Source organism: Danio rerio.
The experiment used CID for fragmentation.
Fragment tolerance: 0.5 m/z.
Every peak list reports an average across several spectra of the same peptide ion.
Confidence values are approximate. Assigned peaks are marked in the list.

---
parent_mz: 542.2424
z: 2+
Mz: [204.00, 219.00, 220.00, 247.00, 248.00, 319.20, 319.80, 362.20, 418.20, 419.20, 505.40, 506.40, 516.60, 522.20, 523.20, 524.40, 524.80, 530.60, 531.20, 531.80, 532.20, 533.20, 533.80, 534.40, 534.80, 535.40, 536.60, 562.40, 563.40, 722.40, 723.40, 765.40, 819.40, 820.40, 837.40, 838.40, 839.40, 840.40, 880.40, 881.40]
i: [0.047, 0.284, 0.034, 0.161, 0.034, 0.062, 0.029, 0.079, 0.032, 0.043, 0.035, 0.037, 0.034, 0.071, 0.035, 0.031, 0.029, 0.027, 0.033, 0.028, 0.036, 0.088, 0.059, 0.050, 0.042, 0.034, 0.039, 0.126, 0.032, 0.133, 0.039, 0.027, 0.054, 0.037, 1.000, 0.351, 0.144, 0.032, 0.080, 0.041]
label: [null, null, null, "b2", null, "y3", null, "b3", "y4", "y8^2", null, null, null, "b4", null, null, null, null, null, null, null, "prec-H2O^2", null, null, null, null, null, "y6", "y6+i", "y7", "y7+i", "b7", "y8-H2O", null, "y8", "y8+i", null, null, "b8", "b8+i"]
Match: FVDC[+57.0215]GSVDGK
Certainty: 0.99
Elemental formula: C45H70N12O17S; Share of listed intensity explained: 67%; Cleavages seen: 6 of 9; Protein: NPC intracellular cholesterol transporter 2 (npc2, Q9DGJ3); Taxon: Danio rerio